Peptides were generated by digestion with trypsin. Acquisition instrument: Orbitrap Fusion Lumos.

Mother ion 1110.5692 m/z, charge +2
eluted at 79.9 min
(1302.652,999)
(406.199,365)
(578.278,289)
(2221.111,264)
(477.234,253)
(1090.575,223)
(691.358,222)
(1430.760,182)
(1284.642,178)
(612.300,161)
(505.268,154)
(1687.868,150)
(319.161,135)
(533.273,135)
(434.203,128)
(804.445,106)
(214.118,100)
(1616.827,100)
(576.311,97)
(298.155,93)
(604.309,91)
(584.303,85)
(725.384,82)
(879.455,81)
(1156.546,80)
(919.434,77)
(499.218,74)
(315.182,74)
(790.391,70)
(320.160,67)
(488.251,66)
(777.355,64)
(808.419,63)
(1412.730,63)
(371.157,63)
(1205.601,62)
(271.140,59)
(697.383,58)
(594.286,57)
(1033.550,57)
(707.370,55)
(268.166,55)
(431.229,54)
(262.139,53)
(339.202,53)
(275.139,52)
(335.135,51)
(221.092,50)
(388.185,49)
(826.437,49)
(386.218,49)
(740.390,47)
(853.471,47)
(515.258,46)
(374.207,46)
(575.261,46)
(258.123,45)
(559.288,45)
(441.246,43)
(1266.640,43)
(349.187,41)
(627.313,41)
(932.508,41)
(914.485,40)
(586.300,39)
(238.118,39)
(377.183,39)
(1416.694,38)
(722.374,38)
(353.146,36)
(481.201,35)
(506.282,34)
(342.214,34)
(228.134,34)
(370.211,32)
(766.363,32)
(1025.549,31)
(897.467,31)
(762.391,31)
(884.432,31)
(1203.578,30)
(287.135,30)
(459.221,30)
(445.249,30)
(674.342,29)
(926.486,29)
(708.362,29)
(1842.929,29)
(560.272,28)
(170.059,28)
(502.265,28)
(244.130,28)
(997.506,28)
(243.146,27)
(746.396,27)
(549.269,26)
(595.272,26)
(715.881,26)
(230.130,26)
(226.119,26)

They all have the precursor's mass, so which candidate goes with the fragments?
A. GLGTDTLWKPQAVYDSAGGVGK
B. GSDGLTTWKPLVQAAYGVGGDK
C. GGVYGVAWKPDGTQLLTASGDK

GGVYGVAWKPDGTQLLTASGDK, listed as C.

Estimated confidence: 99%
Peak annotations:
| m/z | ion |
|---|---|
| 262.139 | y2+ |
| 319.161 | y3+ |
| 477.234 | y5+ |
| 578.278 | y6+ |
| 691.358 | y7+ |
| 804.445 | y8+ |
| 932.508 | y9+ |
| 1033.550 | y10+ |
| 1090.575 | y11+ |
| 1205.601 | y12+ |
| 1302.652 | y13+ |
| 1430.760 | y14+ |
| 715.881 | y14++ |
| 1616.827 | y15+ |
| 1687.868 | y16+ |
| 214.118 | b3+ |
| 377.183 | b4+ |
| 434.203 | b5+ |
| 533.273 | b6+ |
| 604.309 | b7+ |
| 790.391 | b8+ |
| 1416.694 | b14+ |
| 244.130 | y2-H2O+ |
| 388.185 | y4-H2O+ |
| 459.221 | y5-H2O+ |
| 560.272 | y6-H2O+ |
| 674.342 | y7-NH3+ |
| 914.485 | y9-H2O+ |
| 1284.642 | y13-H2O+ |
| 1412.730 | y14-H2O+ |
| 707.370 | y14-NH3++ |
| 515.258 | b6-H2O+ |
| 586.300 | b7-H2O+ |
| 349.187 | a4+ |
| 576.311 | a7+ |
| 762.391 | a8+ |
| 221.092 | int YG |
| 228.134 | int GVA |
| 230.130 | int AW-CO |
| 258.123 | int AW |
| 287.135 | int GTQ |
| 315.182 | int WK |
| 320.160 | int GVY |
| 371.157 | int PDGT |
| 386.218 | int AWK |
| 499.218 | int PDGTQ |
| 612.300 | int PDGTQL |